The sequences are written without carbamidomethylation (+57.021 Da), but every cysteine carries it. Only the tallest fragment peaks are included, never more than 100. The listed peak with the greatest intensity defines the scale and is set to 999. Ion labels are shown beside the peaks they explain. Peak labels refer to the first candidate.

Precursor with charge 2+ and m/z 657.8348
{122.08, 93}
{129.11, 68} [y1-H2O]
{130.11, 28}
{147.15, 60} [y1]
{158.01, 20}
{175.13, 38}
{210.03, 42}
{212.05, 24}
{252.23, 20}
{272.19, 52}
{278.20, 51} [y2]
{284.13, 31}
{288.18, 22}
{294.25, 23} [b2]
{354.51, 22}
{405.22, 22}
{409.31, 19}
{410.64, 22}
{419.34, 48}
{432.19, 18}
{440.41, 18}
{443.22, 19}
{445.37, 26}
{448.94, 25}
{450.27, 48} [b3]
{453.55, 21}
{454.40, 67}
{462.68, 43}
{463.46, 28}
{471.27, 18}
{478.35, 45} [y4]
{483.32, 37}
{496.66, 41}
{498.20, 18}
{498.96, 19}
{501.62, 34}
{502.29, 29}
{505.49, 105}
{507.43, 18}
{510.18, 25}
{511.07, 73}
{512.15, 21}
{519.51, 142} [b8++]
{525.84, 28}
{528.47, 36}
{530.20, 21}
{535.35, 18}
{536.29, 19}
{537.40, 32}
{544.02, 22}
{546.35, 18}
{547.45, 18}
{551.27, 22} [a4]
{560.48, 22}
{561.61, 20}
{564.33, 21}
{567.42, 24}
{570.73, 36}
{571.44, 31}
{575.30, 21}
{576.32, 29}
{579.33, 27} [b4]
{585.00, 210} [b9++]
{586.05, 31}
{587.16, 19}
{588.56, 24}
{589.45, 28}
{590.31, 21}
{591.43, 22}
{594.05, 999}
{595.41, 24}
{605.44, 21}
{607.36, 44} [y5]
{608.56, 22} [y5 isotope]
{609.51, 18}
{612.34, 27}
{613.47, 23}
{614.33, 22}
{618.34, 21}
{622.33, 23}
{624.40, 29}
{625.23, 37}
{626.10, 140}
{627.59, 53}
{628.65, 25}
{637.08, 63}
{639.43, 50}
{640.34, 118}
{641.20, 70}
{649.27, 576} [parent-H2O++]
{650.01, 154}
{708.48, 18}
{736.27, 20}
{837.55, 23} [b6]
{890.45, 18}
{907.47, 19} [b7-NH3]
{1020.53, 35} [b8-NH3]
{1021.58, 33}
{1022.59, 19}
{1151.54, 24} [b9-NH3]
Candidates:
  HRREEESLMK [0.99]
Mods: none
Chemical formula: C53H91N19O18S
From protein: Uncharacterized protein (Tb10.26.0630, Q389K6)
Position in protein: 808-817
Protein's organism: Trypanosoma brucei
Order not fixed by the main ion series: H1-R2, S7-L8

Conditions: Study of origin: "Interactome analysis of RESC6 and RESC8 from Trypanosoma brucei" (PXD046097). The analysed material came from Trypanosoma brucei. The study asks how the organizer protein RESC14 shapes protein interactions within the RNA editing substrate binding complex in Trypanosoma brucei mitochondria. RESC6 and RESC8 were TurboID-tagged in a RESC14 RNAi background, biotinylated mitochondrial proteins were pulled down with streptavidin, and the parental 29-13 cells served as the negative control. Biotin labelling (100 µM, 20 min), mitochondrial isolation, streptavidin bead pulldown, SDS-aided on-bead precipitation and trypsin digestion; nano-LC on a 65 cm CSH C18 column, Orbitrap Fusion Lumos, DDA with HCD and ion trap MS2. The sample: strain: procyclic form 29-13; material: mitochondrial extract; extract: streptavidin pulldown of biotinylated proteins; genotype: RESC6-TurboID, RESC14 RNAi. Peptides were produced with trypsin as the protease. Instrument: Orbitrap Fusion Lumos, HCD. Expect fragment mass errors of up to 0.5 m/z.